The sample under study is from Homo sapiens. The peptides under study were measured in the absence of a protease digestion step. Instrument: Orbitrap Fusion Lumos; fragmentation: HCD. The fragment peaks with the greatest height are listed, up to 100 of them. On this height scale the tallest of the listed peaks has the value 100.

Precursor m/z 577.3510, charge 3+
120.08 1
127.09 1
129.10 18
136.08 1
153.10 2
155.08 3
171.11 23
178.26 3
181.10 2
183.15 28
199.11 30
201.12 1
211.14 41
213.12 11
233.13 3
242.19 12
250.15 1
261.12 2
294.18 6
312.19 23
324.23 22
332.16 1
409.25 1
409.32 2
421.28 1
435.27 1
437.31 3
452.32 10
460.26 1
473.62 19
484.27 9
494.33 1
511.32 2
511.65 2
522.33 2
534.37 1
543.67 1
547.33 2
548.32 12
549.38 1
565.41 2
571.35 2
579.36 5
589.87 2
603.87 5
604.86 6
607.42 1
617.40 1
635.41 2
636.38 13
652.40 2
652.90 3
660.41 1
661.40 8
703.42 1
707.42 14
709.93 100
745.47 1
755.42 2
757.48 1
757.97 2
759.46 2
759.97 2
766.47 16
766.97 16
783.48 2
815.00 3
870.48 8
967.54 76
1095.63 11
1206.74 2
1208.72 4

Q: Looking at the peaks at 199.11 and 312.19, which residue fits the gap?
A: Taking the difference yields 113.08, in agreement with leucine or isoleucine (L/I), residue mass 113.08.

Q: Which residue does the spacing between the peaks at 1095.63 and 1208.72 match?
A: The observed gap, 113.09, agrees with the residue mass of leucine or isoleucine (L/I), 113.08.

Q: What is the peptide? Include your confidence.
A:
#1 TPLPLIKPYAGPRLPP: 99%

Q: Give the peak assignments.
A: GP-CO internal = 127.09; Y immonium = 136.08; GP internal = 155.08; a2 = 171.11; b2-H2O = 181.10; PL-CO internal = 183.15; b2 = 199.11; PL internal = 211.14; y2 = 213.12; PY-CO internal = 233.13; IK internal = 242.19; PY internal = 261.12; b3-H2O = 294.18; b3 = 312.19; LPL internal = 324.23; PYA internal = 332.16; b4 = 409.25; PLPL internal = 421.28; LPLI internal = 437.31; PLIK internal = 452.32; KPYA internal = 460.26; y13(3+) = 473.62; y9(2+) = 484.27; a5 = 494.33; y14(3+) = 511.32; y14(3+) 13C = 511.65; b5 = 522.33; PLPLI internal = 534.37; y15(3+) = 543.67; y10(2+) = 548.32; PLIKP internal = 549.38; prec-H2O(3+) = 571.35; y5 = 579.36; y11(2+) = 604.86; a6 = 607.42; b6-H2O = 617.40; b6 = 635.41; y6 = 636.38; y12(2+) = 661.40; y7 = 707.42; y13(2+) = 709.93; y14-NH3(2+) = 757.97; b14(2+) = 759.46; b14(2+) 13C = 759.97; y14(2+) = 766.47; y14(2+) 13C = 766.97; y15(2+) = 815.00; y8 = 870.48; y9 = 967.54; y10 = 1095.63; y11 = 1208.72